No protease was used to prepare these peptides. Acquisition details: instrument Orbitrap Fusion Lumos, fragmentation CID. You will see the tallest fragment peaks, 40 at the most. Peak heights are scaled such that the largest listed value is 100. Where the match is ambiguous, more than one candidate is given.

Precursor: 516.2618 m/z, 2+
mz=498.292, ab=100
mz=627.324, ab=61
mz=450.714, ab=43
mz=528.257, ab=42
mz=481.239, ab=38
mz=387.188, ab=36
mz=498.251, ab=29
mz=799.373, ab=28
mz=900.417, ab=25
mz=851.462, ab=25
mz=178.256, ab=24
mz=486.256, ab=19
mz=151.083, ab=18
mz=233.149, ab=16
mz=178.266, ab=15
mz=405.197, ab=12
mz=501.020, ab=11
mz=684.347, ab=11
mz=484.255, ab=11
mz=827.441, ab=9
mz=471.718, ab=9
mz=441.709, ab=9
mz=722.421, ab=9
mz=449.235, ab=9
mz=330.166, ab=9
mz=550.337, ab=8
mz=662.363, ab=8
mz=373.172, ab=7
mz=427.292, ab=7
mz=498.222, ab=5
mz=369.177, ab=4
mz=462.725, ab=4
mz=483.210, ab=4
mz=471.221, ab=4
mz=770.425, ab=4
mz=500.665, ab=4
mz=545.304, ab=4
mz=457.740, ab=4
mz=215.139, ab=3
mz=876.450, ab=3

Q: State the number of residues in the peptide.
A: 9 residues long.

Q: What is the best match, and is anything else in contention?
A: HQYVVGDTI - 99%

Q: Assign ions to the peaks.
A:
y2-H2O	215.139
y2	233.149
y3-H2O	330.166
VGDT internal	373.172
y4-H2O	387.188
y4	405.197
b8-H2O^2+	441.709
b8^2+	450.714
y5-H2O	486.256
b4	528.257
b5	627.324
b6	684.347
b7	799.373
y8-H2O	876.450
b8	900.417

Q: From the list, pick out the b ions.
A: b4, b5, b6, b7 and b8.